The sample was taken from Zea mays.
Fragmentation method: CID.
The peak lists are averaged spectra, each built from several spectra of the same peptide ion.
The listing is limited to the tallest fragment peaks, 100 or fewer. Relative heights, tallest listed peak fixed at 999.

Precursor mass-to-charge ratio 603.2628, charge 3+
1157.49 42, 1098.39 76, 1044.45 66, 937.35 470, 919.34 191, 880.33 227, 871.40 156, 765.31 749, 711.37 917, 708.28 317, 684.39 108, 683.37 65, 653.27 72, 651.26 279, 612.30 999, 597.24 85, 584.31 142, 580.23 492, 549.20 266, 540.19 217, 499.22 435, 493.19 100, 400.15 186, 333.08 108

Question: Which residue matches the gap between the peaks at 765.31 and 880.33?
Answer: The gap amounts to 115.02; the matching residue is aspartate (D) at residue mass 115.03.

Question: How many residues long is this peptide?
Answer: 17 amino acid residues.

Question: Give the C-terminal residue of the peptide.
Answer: Lysine [K].

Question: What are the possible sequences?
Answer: FHDVLVC[+57.0215]GDGGASC[+57.0215]EGK
Confidence: 99%

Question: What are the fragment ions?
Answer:
333.08 → internal C[+57.0215]GD
400.15 → b3
493.19 → y4
499.22 → b4
540.19 → y11-H2O++
549.20 → y11++
580.23 → y5
584.31 → a5
597.24 → parent-H2O+++
612.30 → b5
651.26 → y6
683.37 → a6
708.28 → y7
711.37 → b6
765.31 → y8
871.40 → b7
880.33 → y9
919.34 → y10-H2O
937.35 → y10
1157.49 → b11

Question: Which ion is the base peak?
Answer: The signal at m/z 612.30 corresponds to b5, namely the first 5 residues (FHDVL), charge 1+.